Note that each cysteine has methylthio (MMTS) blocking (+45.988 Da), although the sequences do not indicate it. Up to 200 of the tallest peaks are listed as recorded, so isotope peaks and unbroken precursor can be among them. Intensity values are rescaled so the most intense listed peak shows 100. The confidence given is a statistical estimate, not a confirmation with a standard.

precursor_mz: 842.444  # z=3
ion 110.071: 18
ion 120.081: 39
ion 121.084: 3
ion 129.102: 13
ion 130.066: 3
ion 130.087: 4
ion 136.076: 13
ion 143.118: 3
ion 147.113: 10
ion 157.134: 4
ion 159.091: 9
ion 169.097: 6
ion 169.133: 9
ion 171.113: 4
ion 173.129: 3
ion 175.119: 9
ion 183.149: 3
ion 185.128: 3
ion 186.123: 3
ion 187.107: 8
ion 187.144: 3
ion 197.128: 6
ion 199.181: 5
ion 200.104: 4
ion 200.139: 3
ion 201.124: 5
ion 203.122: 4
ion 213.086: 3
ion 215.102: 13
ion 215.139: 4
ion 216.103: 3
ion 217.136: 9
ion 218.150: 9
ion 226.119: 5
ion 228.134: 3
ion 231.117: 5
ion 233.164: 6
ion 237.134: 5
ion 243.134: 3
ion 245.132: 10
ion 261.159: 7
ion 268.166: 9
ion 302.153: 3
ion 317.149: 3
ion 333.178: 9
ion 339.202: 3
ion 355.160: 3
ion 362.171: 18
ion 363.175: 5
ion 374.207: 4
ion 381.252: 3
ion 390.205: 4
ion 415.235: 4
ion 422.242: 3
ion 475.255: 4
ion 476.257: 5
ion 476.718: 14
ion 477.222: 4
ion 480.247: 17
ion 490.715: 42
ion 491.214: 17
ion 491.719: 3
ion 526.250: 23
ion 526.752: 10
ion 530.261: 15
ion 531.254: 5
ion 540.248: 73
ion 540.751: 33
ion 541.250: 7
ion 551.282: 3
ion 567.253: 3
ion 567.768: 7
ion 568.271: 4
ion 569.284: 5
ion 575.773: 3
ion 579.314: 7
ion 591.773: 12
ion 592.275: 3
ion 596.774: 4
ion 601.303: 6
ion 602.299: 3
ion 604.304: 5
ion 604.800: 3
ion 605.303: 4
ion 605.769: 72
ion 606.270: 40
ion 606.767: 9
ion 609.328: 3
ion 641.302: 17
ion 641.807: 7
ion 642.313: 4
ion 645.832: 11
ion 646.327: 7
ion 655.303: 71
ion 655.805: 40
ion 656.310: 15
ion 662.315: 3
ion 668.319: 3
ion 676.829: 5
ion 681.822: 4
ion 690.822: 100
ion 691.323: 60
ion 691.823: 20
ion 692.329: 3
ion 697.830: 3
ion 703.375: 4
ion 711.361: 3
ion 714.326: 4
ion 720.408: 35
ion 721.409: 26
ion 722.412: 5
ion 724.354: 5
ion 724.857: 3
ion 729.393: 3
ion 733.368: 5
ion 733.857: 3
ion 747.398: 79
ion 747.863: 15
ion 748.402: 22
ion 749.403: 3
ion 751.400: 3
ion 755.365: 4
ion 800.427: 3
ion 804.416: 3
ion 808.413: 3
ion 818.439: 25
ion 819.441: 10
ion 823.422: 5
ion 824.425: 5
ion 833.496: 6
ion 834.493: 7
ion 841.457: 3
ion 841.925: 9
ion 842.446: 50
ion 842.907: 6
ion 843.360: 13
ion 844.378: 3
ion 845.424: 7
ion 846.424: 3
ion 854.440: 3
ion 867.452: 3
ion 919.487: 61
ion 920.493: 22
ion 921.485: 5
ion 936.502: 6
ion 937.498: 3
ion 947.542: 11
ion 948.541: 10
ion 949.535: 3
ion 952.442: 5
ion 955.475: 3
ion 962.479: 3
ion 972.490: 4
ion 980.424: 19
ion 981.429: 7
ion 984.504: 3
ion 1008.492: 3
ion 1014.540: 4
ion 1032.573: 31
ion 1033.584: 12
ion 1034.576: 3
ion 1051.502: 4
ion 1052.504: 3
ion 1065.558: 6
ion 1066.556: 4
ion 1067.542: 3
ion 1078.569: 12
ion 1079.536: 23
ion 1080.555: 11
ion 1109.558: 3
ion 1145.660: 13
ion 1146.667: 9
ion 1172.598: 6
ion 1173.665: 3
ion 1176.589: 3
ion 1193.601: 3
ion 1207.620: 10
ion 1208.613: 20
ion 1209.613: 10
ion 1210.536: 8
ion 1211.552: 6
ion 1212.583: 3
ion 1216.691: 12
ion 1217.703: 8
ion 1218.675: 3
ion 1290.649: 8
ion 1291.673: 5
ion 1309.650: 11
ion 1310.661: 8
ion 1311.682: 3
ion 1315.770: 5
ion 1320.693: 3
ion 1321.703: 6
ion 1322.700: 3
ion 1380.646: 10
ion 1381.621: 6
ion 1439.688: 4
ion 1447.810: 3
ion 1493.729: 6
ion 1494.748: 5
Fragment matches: y1 at 147.113 | y2 at 218.150 | y3 at 333.178 | y4 at 480.247 | y5 at 579.314 | y7 at 747.398 | y7 2+ at 374.207 | y8 at 818.439 | y9 at 919.487 | y10 at 1032.573 | y11 at 1145.660 | y12 at 1216.691 | y13 at 1315.770 | b6 at 567.253 | b7 at 714.326 | b9 at 980.424 | b9 2+ at 490.715 | b10 2+ at 540.248 | b11 at 1210.536 | b11 2+ at 605.769 | b12 2+ at 655.303 | b13 at 1380.646 | b13 2+ at 690.822 | b14 at 1493.729 | b16 2+ at 854.440 | y1-H2O at 129.102 | y1-NH3 at 130.087 | y2-H2O at 200.139 | y2-NH3 at 201.124 | y7-H2O at 729.393 | y8-H2O at 800.427 | b4-H2O at 355.160 | b13-H2O 2+ at 681.822 | b16-H2O 2+ at 845.424 | internal VA-CO at 143.118 | internal AL-CO at 157.134 | internal AP at 169.097 | internal VA at 171.113 | internal AL at 185.128 | internal IT-CO at 187.144 | internal IT-H2O at 197.128 | internal VM-CO at 203.122 | internal IT at 215.139 | internal VM at 231.117 | internal HV at 237.134 | internal PAV at 268.166 | internal MVA at 302.153 | internal APAV at 339.202 | internal VFD at 362.171 | internal MVAL at 415.235 | internal PAVFD at 530.261 | immonium H at 110.071 | immonium F at 120.081 | immonium F isotope at 121.084 | internal VFD isotope at 363.175 | b9 2+ isotope at 491.214 | b9 2+ 2nd isotope at 491.719 | b10 2+ isotope at 540.751 | b10 2+ 2nd isotope at 541.250 | b11 2+ isotope at 606.270 | b11 2+ 2nd isotope at 606.767 | b12 2+ isotope at 655.805 | b12 2+ 2nd isotope at 656.310 | b13 2+ isotope at 691.323 | b13 2+ 2nd isotope at 691.823 | b13 2+ 3rd isotope at 692.329 | y7 isotope at 748.402 | y7 2nd isotope at 749.403 | y8 isotope at 819.441 | y9 isotope at 920.493 | b9 isotope at 981.429 | y10 isotope at 1033.584 | y11 isotope at 1146.667 | y12 isotope at 1217.703
Matches:
* GDLSGHFEHVMVALITAPAVFDAK | 90%
PTMs: none
Elemental formula: C115H177N29O33S
Calculated mass: 2524.2784 Da
Cleavages seen: 16 of 23
Source protein: Annexin A3 (Anxa3, P14669)
Position in protein: 75-98
Stretches of unproven order: G1-H6, E8-H9, P18-A19
Likely also present: LMCPQEIVDYIADK (2+), giving b2 at 245.132 | y5 at 609.328 | y6 at 724.354 | y7 at 823.422 | y8 at 936.502 | y10 at 1193.601

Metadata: The sample comes from Rattus norvegicus. Conditions of this sample: strain: BXH6 recombinant inbred; material: liver; genotype: Tuft1 nonsense mutant. Cleavage enzyme: trypsin. Instrument: Orbitrap Exploris 480 (fragmentation by HCD).